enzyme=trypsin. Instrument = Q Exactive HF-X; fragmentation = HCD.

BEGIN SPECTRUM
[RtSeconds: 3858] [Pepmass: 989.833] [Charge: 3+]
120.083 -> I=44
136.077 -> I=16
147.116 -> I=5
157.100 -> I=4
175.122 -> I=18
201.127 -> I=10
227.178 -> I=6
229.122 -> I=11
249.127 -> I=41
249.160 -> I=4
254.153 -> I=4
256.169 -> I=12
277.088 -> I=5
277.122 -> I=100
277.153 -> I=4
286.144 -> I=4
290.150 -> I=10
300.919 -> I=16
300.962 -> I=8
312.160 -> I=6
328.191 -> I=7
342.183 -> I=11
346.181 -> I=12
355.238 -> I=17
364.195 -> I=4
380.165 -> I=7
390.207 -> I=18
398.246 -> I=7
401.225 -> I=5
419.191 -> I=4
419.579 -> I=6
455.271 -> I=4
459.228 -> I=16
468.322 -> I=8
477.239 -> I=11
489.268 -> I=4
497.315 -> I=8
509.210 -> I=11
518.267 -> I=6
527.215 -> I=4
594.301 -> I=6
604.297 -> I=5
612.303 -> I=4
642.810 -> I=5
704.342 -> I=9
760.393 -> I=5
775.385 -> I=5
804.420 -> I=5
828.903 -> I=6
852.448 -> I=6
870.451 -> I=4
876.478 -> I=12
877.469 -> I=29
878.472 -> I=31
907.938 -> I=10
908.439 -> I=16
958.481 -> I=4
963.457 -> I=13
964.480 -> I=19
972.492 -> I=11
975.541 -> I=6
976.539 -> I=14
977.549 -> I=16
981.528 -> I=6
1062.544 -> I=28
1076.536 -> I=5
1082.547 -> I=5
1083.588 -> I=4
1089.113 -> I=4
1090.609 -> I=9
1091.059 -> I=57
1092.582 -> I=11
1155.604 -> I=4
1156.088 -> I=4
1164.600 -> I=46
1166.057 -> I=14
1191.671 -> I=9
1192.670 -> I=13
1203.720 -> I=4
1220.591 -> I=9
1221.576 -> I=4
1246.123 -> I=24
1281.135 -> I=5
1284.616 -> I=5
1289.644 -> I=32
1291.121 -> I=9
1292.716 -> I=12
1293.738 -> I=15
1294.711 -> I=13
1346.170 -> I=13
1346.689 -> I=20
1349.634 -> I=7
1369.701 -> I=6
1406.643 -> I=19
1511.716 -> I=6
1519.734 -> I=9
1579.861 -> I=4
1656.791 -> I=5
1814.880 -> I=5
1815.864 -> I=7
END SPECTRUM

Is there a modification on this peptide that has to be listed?
The answer is no.

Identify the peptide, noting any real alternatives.
1. FELSYFGPVIGTHLGEGSLGMAWVEDR, high

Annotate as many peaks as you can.
175.122: y1
290.150: y2
419.191: y3
518.267: y4
704.342: y5
775.385: y6
963.457: y8
1076.536: y9
1220.591: y11
1349.634: y12
1406.643: y13
1519.734: y14
1656.791: y15
828.903: y15²⁺
1814.880: y17
907.938: y17²⁺
964.480: y18²⁺
1062.544: y20²⁺
1091.059: y21²⁺
1164.600: y22²⁺
1246.123: y23²⁺
1289.644: y24²⁺
1346.170: y25²⁺
277.122: b2
390.207: b3
477.239: b4
1082.547: y21-NH3²⁺
1155.604: y22-H2O²⁺
1156.088: y22-NH3²⁺
1281.135: y24-NH3²⁺
459.228: b4-H2O
249.127: a2
201.127: internal LS
229.122: internal VE
254.153: internal GPV
401.225: internal FGPV
120.083: imm(F)
136.077: imm(Y)
908.439: y17²⁺+i

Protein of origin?
DegV family protein (RAK27_08935, A0AAW9JYS1, Carnobacterium maltaromaticum), residues 255 to 281.

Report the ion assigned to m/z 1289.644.
m/z 1289.644: y24²⁺, the last 24 residues (SYFGPVIGTHLGEGSLGMAWVEDR), charge 2+.